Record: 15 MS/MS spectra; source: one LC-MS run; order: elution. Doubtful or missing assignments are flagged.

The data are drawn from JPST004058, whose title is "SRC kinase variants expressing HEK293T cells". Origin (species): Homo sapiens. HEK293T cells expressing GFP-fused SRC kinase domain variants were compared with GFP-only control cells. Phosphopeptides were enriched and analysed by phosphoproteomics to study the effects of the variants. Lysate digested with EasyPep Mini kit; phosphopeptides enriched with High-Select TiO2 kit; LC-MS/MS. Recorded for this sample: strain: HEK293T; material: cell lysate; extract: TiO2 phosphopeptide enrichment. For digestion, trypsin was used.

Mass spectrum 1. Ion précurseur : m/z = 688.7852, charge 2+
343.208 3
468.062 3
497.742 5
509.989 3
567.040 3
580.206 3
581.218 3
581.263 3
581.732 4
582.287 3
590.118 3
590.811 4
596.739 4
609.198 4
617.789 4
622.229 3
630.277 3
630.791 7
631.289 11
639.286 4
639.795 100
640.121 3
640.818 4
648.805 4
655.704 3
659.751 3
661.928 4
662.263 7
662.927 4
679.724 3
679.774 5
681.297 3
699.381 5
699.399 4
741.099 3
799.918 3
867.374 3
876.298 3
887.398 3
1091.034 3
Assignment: S[Phospho]QSKS[Phospho]PTGTPAR (prob. 0.75); SQS[Phospho]KS[Phospho]PTGTPAR (prob. 0.15)
Peak labels (best match):
343.208  y3
497.742  y9^2+
580.206  b5-H3PO4
639.795  prec-H3PO4^2+
679.774  prec-H2O^2+
699.381  y7
876.298  b7

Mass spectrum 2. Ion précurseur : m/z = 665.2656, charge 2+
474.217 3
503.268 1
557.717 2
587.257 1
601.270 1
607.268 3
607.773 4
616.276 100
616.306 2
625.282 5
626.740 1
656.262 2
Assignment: SQS[Phospho]WEERGDR (prob. 0.75); S[Phospho]QSWEERGDR (prob. 0.15)
Peak labels (best match):
474.217  y7^2+
503.268  y4
557.717  y8^2+
601.270  internal WEER
616.276  prec-H3PO4^2+
656.262  prec-H2O^2+

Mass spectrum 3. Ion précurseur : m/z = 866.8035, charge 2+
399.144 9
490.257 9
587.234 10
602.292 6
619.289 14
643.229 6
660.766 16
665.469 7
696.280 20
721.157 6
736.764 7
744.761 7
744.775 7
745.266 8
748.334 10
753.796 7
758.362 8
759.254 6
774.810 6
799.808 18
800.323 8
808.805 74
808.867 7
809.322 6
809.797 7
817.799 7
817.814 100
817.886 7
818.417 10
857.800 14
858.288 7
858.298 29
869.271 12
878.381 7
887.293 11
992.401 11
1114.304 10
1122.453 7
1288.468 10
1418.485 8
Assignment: GGTGNWMS[Phospho]Y[Phospho]VNC[Carbamidomethyl]AR (prob. 0.55); something else (prob. 0.45)
Peak labels:
619.289  y5
759.254  y11^2+
809.797  y12^2+
817.814  prec-H3PO4^2+
857.800  prec-H2O^2+
858.288  prec-NH3^2+
858.298  prec-H2O^2+ iso1
1114.304  b9

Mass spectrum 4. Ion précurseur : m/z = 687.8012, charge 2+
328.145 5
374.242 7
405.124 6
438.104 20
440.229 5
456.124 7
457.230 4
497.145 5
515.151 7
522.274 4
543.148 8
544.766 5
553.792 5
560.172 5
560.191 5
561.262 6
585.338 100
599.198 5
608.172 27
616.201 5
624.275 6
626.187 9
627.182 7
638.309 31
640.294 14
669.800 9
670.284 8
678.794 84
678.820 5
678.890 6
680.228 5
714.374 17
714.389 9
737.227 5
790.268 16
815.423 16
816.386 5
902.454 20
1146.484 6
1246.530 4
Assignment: QTY[Phospho]STEPNNLK (prob. 0.95); QT[Phospho]YSTEPNNLK (prob. 0.05)
Peak labels (best match):
374.242  y3
543.148  b4-NH3
560.172  b4
585.338  y5
678.794  prec-H2O^2+
714.374  y6
790.268  b6
815.423  y7
902.454  y8
1246.530  y10

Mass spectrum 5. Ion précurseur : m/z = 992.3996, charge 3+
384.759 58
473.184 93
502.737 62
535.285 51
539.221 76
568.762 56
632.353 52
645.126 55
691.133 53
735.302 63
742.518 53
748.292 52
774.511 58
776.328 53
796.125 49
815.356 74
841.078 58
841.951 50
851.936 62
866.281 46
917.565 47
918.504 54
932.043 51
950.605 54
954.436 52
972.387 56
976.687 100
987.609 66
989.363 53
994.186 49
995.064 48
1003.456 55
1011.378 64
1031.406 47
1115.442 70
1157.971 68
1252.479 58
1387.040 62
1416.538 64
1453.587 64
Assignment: SPC[Carbamidomethyl]AGSTSLSHS[Phospho]PGC[Carbamidomethyl]SSTQGNGENSTEAK (prob. 0.15); SPC[Carbamidomethyl]AGSTSLSHSPGC[Carbamidomethyl]SSTQGNGENS[Phospho]TEAK (prob. 0.15); SPC[Carbamidomethyl]AGSTSLS[Phospho]HSPGC[Carbamidomethyl]SSTQGNGENSTEAK (prob. 0.05); SPC[Carbamidomethyl]AGSTSLSHSPGC[Carbamidomethyl]SST[Phospho]QGNGENSTEAK (prob. 0.05); something else (prob. 0.60)
Peak labels (best match):
473.184  b5
748.292  b8
776.328  y15-H2O^2+
1157.971  y22^2+
1252.479  b12
1387.040  y27-H2O^2+

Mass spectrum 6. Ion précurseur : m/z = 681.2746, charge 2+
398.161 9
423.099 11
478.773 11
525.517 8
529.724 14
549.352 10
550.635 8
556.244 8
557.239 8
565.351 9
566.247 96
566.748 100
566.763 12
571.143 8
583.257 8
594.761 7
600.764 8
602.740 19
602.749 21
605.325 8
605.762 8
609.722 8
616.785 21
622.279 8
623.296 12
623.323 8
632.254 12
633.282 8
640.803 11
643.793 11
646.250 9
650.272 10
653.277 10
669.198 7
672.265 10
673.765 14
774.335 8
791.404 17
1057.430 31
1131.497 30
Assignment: DDPY[Phospho]WSENKK (prob. 0.90)
Peak labels:
557.239  y8-H2O^2+
566.247  y8^2+
566.748  y8^2+ iso1
571.143  b4
605.325  y5
672.265  prec-H2O^2+
791.404  y6

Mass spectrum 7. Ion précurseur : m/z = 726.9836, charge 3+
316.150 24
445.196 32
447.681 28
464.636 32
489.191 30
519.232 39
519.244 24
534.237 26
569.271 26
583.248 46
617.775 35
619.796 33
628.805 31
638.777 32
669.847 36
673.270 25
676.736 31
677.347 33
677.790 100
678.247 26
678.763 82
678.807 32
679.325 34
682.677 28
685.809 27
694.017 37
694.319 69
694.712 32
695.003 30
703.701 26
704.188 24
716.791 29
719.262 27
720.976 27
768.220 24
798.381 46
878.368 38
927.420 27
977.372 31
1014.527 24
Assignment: NS[Phospho]RTEEPTVASESVENGHR (prob. 0.20); NSRT[Phospho]EEPTVASESVENGHR (prob. 0.15); NSRTEEPTVAS[Phospho]ESVENGHR (prob. 0.10); NSRTEEPT[Phospho]VASESVENGHR (prob. 0.10); something else (prob. 0.45)
Peak labels (best match):
316.150  internal ESV
445.196  internal ESVE
489.191  b8-H2O^2+
534.237  y10-H2O^2+
583.248  b10^2+
685.809  b13-H3PO4^2+
694.319  prec-H3PO4^3+
720.976  prec-H2O^3+
798.381  y7
927.420  y8
977.372  b8-H2O

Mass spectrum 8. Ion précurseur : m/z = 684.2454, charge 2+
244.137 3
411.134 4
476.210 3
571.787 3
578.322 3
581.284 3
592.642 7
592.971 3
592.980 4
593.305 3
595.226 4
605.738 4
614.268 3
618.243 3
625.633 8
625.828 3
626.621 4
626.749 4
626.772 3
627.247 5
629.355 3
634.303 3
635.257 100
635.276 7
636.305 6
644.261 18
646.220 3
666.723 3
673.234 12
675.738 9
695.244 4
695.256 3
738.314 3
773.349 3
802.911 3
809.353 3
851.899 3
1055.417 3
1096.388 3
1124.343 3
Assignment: SRS[Phospho]FDYNY[Phospho]R (prob. 0.70); SRS[Phospho]FDY[Phospho]NYR (prob. 0.25)
Peak labels (best match):
244.137  b2
411.134  b3
635.257  prec-H3PO4^2+
673.234  b5
675.738  prec-NH3^2+
695.256  y4
738.314  b6-H3PO4
1124.343  y7

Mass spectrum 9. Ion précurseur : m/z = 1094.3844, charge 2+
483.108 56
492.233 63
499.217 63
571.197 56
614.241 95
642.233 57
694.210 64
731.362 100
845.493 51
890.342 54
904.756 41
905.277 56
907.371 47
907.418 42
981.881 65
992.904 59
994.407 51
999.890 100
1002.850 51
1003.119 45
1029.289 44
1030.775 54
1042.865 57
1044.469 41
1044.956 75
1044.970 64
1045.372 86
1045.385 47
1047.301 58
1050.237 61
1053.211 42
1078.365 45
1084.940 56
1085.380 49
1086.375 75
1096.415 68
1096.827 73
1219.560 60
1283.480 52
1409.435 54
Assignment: SQSDVDFQSC[Carbamidomethyl]ESC[Carbamidomethyl]S[Phospho]NSDR (prob. 0.25); SQSDVDFQSC[Carbamidomethyl]ESC[Carbamidomethyl]SNS[Phospho]DR (prob. 0.20); SQSDVDFQSC[Carbamidomethyl]ES[Phospho]C[Carbamidomethyl]SNSDR (prob. 0.15); something else (prob. 0.40)
Peak labels (best match):
499.217  b5-H2O
614.241  b6-H2O
890.342  b8-NH3
905.277  y7
907.371  b8
994.407  b9
1045.385  prec-H3PO4^2+
1085.380  prec-H2O^2+
1283.480  b11
1409.435  y11

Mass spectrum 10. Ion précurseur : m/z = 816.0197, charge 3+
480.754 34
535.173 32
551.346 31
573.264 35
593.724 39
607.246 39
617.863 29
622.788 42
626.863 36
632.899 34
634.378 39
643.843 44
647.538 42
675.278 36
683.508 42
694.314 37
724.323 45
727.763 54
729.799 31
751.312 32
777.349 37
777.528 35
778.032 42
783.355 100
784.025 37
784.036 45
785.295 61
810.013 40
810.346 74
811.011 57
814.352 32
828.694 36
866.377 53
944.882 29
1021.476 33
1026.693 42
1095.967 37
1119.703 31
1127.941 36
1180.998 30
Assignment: M[Oxidation]EEES[Phospho]QSQGRDLTLEENQVK (prob. 0.25); M[Oxidation]EEESQSQGRDLT[Phospho]LEENQVK (prob. 0.15); M[Oxidation]EEESQS[Phospho]QGRDLTLEENQVK (prob. 0.15); something else (prob. 0.45)
Peak labels (best match):
480.754  y8^2+
535.173  b4
783.355  prec-H3PO4^3+
785.295  b13-H2O^2+
810.013  prec-H2O^3+
810.346  prec-NH3^3+
866.377  b15-H3PO4^2+

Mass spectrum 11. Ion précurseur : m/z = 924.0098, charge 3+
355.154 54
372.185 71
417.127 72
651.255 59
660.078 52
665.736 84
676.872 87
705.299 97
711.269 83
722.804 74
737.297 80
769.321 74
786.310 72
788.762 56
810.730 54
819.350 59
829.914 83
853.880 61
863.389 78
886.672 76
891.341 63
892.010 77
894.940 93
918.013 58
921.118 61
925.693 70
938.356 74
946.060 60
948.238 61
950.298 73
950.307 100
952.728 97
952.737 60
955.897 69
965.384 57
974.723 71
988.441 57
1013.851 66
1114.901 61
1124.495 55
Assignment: DGDEKT[Phospho]DEEAEGPY[Phospho]SDNEMLTHK (prob. 0.35); DGDEKTDEEAEGPY[Phospho]S[Phospho]DNEMLTHK (prob. 0.05); DGDEKT[Phospho]DEEAEGPYS[Phospho]DNEMLTHK (prob. 0.05); DGDEKTDEEAEGPY[Phospho]SDNEMLT[Phospho]HK (prob. 0.05); something else (prob. 0.50)
Peak labels (best match):
417.127  b4
891.341  prec-H3PO4^3+
918.013  prec-H2O^3+
965.384  y16^2+

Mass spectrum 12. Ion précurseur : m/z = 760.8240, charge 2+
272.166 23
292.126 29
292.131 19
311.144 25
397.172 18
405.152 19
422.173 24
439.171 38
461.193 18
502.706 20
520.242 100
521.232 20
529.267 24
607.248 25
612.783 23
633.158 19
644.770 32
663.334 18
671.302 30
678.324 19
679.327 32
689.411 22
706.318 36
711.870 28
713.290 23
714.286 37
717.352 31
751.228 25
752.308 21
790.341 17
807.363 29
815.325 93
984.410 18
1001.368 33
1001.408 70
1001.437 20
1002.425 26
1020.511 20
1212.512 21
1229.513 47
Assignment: YQEVWTSSTS[Phospho]PR (prob. 0.85); YQEVWTSS[Phospho]TSPR (prob. 0.05); YQEVWTSST[Phospho]SPR (prob. 0.05)
Peak labels (best match):
292.131  b2
439.171  y3
520.242  b4
529.267  y5-H3PO4
678.324  a5
706.318  b5
714.286  y6
717.352  y7-H3PO4
752.308  prec-NH3^2+
790.341  b6-NH3
807.363  b6
815.325  y7
1001.408  y8
1212.512  y10-NH3
1229.513  y10

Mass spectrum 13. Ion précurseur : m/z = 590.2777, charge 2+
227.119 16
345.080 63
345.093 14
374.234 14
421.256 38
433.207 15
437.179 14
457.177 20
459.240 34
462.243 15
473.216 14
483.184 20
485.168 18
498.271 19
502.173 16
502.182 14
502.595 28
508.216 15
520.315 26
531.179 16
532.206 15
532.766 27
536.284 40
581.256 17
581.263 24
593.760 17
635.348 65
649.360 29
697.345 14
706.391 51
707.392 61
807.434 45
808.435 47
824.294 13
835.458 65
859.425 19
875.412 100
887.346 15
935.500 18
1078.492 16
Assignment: TY[Phospho]SVEYLPK (prob. 0.85); something else (prob. 0.15)
Peak labels:
345.080  b2
520.315  y4
531.179  b4
581.263  prec-H2O^2+
649.360  y5
835.458  y7
1078.492  y8

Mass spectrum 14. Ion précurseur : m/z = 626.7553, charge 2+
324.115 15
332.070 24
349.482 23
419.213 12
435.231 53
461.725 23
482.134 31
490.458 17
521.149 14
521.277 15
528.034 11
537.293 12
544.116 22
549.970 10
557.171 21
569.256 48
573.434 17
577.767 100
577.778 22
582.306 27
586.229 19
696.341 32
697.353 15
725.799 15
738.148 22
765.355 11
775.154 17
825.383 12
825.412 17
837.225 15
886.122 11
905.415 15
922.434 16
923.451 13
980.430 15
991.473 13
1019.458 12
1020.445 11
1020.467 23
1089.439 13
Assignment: YS[Phospho]PENFPYR (prob. 0.98)
Peak labels:
435.231  y3
461.725  y7^2+
557.171  b4
577.767  prec-H3PO4^2+
582.306  y4
696.341  y5
825.383  y6
905.415  y7-NH3
922.434  y7
980.430  b8-H3PO4
991.473  y8-H3PO4
1089.439  y8

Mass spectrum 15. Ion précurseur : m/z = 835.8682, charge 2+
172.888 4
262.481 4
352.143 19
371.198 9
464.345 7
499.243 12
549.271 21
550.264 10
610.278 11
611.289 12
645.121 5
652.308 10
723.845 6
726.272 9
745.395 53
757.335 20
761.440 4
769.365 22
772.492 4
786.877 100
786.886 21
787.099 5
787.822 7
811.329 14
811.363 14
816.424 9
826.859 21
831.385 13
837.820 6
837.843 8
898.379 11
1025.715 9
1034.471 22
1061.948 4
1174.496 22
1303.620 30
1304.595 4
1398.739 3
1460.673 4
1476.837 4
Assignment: S[Phospho]SLTQEEAPVSWEK (prob. 0.85); SS[Phospho]LTQEEAPVSWEK (prob. 0.10)
Peak labels (best match):
371.198  b4-H3PO4
499.243  b5-H3PO4
549.271  y4
652.308  y11^2+
726.272  b6
745.395  y6
757.335  b7-H3PO4
786.877  prec-H3PO4^2+
816.424  y7
826.859  prec-H2O^2+
1303.620  y11